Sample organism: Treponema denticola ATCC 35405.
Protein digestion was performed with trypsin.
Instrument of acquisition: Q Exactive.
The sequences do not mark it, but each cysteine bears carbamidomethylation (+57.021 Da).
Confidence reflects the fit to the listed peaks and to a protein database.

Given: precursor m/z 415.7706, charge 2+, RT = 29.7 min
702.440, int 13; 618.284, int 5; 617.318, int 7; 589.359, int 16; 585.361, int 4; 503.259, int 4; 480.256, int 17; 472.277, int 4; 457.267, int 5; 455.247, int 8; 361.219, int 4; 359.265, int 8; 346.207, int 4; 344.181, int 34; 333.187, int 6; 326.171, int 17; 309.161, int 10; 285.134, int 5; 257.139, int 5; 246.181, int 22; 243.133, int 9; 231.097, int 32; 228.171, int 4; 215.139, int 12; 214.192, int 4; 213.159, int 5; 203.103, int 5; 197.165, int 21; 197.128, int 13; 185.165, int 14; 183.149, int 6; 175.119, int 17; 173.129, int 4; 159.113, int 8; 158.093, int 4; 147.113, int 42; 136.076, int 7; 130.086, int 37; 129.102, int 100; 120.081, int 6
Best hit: KITEIVK (prob. 99%)
Modified residues: none
Monoisotopic mass: 829.5273 Da
Explained intensity: 58%
Bonds covered: 5 of 6
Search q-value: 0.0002
Species: Treponema denticola
Precursor neutral mass: 829.527 Da
Order not shown by the fragments: T3-E4
Explained peaks: 129.102 -> y1-H2O; 147.113 -> y1; 130.086 -> y1-NH3; 344.181 -> int. ITE; 246.181 -> y2; 326.171 -> int. ITE-H2O; 589.359 -> y5; 702.440 -> y6; 359.265 -> y3; 455.247 -> b4-NH3; 457.267 -> int. ITEI; 472.277 -> b4; 228.171 -> y2-H2O; 214.192 -> a2; 585.361 -> b5